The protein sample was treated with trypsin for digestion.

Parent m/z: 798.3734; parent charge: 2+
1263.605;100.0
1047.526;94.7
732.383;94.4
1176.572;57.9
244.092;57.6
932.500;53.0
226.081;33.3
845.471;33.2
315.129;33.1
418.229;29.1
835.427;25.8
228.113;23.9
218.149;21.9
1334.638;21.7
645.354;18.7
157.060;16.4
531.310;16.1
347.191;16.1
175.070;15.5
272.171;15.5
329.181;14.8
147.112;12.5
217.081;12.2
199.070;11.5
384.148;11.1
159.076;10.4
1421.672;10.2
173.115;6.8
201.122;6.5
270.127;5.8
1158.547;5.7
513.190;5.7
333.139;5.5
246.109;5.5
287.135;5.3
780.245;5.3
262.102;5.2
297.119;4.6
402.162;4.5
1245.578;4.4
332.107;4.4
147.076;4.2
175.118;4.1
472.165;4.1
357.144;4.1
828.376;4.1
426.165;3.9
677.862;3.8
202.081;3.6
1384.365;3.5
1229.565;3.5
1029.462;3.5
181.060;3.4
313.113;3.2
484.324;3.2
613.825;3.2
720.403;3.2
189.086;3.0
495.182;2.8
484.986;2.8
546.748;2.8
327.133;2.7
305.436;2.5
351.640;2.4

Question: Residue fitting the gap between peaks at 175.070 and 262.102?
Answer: The two peaks differ by 87.032; this matches serine (S), residue mass 87.032.

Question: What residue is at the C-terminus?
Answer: Lysine (K).

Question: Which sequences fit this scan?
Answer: SSSASEDSISNLAEAK - secure

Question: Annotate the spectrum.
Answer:
- 147.076: a2
- 147.112: y1
- 157.060: b2-H2O
- 159.076: internal SA
- 175.070: b2
- 189.086: internal SE-CO
- 199.070: internal SE-H2O
- 201.122: y2-NH3
- 202.081: internal SN
- 217.081: internal SE
- 218.149: y2
- 244.092: b3-H2O
- 246.109: internal SSA
- 262.102: b3
- 315.129: b4-H2O
- 329.181: y3-H2O
- 332.107: internal SED
- 333.139: b4
- 347.191: y3
- 402.162: b5-H2O
- 418.229: y4
- 531.310: y5
- 645.354: y6
- 732.383: y7
- 845.471: y8
- 932.500: y9
- 1047.526: y10
- 1158.547: y11-H2O
- 1176.572: y11
- 1245.578: y12-H2O
- 1263.605: y12
- 1334.638: y13
- 1421.672: y14

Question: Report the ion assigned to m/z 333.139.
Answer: m/z 333.139 is b4: the first 4 residues (SSSA), charge 1+.

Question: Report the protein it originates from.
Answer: non-specific serine/threonine protein kinase (Q9MAI7), residues 487 to 502; number of other genes with the same peptide: 7.

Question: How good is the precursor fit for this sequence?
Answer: The m/z should be 798.3734 in theory, so the error is 0.0 ppm.